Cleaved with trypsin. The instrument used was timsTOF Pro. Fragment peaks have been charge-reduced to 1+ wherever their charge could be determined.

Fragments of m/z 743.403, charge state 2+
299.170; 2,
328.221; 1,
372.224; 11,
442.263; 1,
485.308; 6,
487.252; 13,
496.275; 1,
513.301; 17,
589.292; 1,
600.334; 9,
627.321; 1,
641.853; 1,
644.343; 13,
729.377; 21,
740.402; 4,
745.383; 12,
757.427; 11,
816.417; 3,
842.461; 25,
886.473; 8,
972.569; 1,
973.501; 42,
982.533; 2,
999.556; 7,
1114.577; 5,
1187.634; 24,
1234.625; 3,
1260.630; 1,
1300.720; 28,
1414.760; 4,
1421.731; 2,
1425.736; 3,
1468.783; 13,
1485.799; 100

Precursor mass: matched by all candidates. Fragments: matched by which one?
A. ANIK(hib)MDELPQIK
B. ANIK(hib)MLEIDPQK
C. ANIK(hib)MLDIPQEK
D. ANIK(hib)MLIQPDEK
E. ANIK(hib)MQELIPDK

Candidate B, ANIK(hib)MLEIDPQK. Ion matches (b and y): 10 for A, 16 for B, 11 for C, 11 for D and 9 for E.

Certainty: highly likely, 90%
Labelled peaks: precursor 1485.799, y8 973.501, y10 1300.720, y7 842.461, y9 1187.634, y6 729.377, b4 513.301, b5 644.343, y4 487.252, y3 372.224, b6 757.427, y5 600.334, b7 886.473, b8 999.556, a4 485.308, b9 1114.577, y11 1414.760, b6-NH3 740.402, b3 299.170, b8-NH3 982.533, b4-NH3 496.275, IK(hib) internal 328.221, y10-H2O^2 641.853, b5-NH3 627.321, NIK(hib) internal 442.263